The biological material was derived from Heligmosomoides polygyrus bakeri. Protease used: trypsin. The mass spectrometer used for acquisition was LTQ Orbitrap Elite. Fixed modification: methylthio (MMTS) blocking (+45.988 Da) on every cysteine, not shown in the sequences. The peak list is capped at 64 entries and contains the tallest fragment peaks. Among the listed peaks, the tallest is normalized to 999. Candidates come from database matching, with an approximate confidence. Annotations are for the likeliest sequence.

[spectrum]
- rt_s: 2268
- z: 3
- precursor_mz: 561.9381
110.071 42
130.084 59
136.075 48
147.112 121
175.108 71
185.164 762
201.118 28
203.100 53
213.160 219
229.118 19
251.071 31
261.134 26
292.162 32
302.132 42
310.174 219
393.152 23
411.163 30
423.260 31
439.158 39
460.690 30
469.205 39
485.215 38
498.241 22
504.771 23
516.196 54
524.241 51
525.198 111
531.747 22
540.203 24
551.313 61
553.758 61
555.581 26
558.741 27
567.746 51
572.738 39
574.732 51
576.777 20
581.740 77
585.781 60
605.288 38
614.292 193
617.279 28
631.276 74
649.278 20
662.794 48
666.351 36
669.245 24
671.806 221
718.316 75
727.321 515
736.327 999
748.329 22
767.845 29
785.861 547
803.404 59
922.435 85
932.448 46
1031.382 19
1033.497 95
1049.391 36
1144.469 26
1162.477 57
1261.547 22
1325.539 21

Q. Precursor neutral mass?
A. 1682.792 Da, found by subtracting 1.00728 from the m/z and multiplying the difference by 3.

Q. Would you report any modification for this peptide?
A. No modification to report.

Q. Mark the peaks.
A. immonium H at 110.071 | y(1)-NH3 at 130.084 | immonium Y at 136.075 | y(1) at 147.112 | a(2) at 185.164 | b(2) at 213.160 | internal VE at 229.118 | y(2) at 310.174 | internal DGHT at 411.163 | y(3) at 423.260 | internal EDGH at 439.158 | y(13)^3 at 524.241 | y(9)-H2O^2 at 576.777 | y(9)^2 at 585.781 | y(10)-H2O^2 at 605.288 | y(10)^2 at 614.292 | b(11)^2 at 631.276 | y(11)-H2O^2 at 662.794 | y(5) at 666.351 | y(11)^2 at 671.806 | y(12)-H2O^2 at 727.321 | y(12)^2 at 736.327 | y(13)^2 at 785.861 | y(6) at 803.404 | y(7) at 932.448 | y(8) at 1033.497 | b(11) at 1261.547

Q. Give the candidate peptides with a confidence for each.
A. LVEDGHTEHDQIYK
Confidence: very strong, 99%